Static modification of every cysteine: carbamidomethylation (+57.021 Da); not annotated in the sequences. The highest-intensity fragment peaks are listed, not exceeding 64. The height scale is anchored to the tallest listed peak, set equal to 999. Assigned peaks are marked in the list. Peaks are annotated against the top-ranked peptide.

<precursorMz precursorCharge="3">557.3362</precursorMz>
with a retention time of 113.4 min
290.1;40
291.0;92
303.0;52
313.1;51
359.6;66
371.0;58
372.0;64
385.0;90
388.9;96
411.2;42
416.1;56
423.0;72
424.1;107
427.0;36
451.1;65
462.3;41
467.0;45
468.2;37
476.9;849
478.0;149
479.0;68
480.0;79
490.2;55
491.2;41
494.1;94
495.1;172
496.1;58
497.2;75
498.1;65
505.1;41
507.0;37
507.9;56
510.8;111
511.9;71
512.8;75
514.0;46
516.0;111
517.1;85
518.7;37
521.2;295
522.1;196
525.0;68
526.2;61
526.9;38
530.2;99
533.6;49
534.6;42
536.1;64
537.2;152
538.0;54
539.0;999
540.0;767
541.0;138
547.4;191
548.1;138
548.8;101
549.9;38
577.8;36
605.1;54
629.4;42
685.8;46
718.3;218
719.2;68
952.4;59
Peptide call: unidentified
Observed mass: 1668.987 Da

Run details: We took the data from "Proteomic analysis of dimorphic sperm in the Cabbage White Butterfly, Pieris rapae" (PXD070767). The sample is from Pieris rapae rapae. The study characterizes the sperm proteome of the Cabbage White butterfly, comparing fertilizing eupyrene sperm with anucleate apyrene sperm. Sperm morphs were separated by panning from wild-caught adult males, pooled three males per biological replicate (six per morph), and analyzed label-free with technical replicates. Recorded for this sample: health: wild-caught adult male. Proteins were digested with trypsin. Instrument: Orbitrap Fusion Lumos, CID. The fragment scans are low resolution (about ±0.5 m/z).